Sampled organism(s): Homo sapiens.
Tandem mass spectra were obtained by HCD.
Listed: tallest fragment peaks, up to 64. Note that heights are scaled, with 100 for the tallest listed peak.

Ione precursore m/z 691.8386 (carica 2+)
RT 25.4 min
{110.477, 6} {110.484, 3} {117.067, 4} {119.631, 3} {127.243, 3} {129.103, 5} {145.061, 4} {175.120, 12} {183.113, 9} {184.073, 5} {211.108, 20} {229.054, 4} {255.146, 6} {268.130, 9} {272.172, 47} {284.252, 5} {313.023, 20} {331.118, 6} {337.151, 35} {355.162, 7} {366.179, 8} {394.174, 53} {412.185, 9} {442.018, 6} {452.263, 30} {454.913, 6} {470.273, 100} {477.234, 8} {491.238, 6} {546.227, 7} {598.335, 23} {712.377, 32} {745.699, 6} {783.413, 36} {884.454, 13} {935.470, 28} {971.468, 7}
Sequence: [Gln->pyro-Glu]-QVGSGSTANQPTPR, 0.99
Modifications: cyclisation to pyroglutamate on the N-terminus | Molecular formula: C56H91N19O22 | Theoretical neutral mass: 1381.6586 Da | Mass error: +2.9 ppm | Share of listed intensity explained: 76% | Backbone bonds with an ion: 11 of 13 | From protein: RCC1 and BTB domain-containing protein 1 (RCBTB1, Q8NDN9) | Order not fixed by the main ion series: Q1-V2, P11-T12
What each peak is: {"y1 +R": 175.120, "y2 +P": 272.172, "y4 +PT": 470.273, "y5 +Q": 598.335, "y6 +N": 712.377, "y7 +A": 783.413, "y8 +T": 884.454, "b2 +[Gln->pyro-Glu]-QV": 211.108, "b3 +G": 268.130, "b4 +S": 355.162, "b5 +G": 412.185, "y2-NH3": 255.146, "y4-H2O": 452.263, "b4-H2O": 337.151, "b5-H2O": 394.174, "a2": 183.113, "internal GS-CO": 117.067, "internal GS": 145.061}